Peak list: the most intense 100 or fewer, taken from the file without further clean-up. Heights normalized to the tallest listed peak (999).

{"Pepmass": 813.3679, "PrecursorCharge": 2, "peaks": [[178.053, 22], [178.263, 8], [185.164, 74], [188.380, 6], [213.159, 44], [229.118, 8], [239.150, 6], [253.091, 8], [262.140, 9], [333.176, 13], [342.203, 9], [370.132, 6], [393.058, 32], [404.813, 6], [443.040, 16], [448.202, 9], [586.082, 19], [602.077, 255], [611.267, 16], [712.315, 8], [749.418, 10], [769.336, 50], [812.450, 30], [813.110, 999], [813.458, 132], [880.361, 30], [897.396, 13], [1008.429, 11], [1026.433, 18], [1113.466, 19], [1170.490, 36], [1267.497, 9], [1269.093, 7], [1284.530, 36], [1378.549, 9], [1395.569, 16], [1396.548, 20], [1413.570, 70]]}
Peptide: IVENGSEQGTYDADK (almost certain, 99%)
Elemental formula: C67H104N18O29 | Precursor mass error: -0.3 ppm | Matched intensity: 25% | Bonds covered: 12 of 14 | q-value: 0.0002 | Measured neutral mass: 1624.721 Da
Ions assigned: a2 = 185.164, b2 = 213.159, internal VE = 229.118, y2 = 262.140, y3 = 333.176, b3 = 342.203, y4 = 448.202, y5 = 611.267, y6 = 712.315, y7 = 769.336, y8-NH3 = 880.361, y8 = 897.396, y9-H2O = 1008.429, y9 = 1026.433, y10 = 1113.466, y11 = 1170.490, y12-NH3 = 1267.497, y12 = 1284.530, y13-H2O = 1395.569, y13-NH3 = 1396.548, y13 = 1413.570

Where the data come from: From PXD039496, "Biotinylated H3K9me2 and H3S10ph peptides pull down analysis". Derived from Mus musculus. Conditions of this sample: strain: EGFP-SSC cell line; material: spermatogonial stem cell lysate; treatment: H3K9me2 peptide bait; time: 48 h differentiation co-culture; extract: biotin-streptavidin peptide pull-down, on-bead digest. Enzyme: trypsin. The measurements were made on Orbitrap Fusion Lumos. Where isotope peaks gave a fragment's charge, it was converted to its singly charged m/z.